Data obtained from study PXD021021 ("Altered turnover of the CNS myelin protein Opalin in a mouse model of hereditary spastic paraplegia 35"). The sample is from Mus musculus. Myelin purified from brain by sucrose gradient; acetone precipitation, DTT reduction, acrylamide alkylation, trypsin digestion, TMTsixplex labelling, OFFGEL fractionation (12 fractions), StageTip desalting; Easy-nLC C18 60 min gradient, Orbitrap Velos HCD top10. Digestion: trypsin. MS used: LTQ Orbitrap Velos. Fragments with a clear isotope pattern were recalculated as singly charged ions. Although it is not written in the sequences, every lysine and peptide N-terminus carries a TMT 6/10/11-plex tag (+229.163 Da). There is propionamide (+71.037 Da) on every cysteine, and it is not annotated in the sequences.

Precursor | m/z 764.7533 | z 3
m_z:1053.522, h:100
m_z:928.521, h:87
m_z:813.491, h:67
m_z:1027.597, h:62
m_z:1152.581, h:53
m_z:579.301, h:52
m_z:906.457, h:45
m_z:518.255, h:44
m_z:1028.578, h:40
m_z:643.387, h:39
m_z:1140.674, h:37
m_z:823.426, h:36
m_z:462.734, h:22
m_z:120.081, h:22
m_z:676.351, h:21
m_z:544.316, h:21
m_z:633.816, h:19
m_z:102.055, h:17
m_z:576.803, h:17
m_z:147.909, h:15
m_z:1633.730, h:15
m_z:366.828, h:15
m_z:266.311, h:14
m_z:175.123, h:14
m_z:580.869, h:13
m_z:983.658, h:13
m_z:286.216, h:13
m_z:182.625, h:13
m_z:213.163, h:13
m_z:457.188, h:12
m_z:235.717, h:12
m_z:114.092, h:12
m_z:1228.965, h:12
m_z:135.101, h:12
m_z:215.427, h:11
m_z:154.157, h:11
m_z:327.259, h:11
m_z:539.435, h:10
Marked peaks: 102.055 [imm E], 120.081 [imm F], 544.316 [y5], 579.301 [b3], 643.387 [y6], 676.351 [b4], 813.491 [y8], 823.426 [b5], 906.457 [b6-H2O], 928.521 [y9], 1027.597 [y10], 1053.522 [b7], 1140.674 [y11], 1152.581 [b8]
Matches:
1. SFDPFTEVIVDGIVANALR [near certain, 99%]
Modified residues: only the fixed ones
Molecular formula: C102[13C]4H167N24[15N]O31
Monoisotopic mass: 2291.2364 Da
Backbone bonds with an ion: 10 of 18
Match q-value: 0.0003
Order taken from the database: S1-D3, T6-E7, G12-I13, A15-R19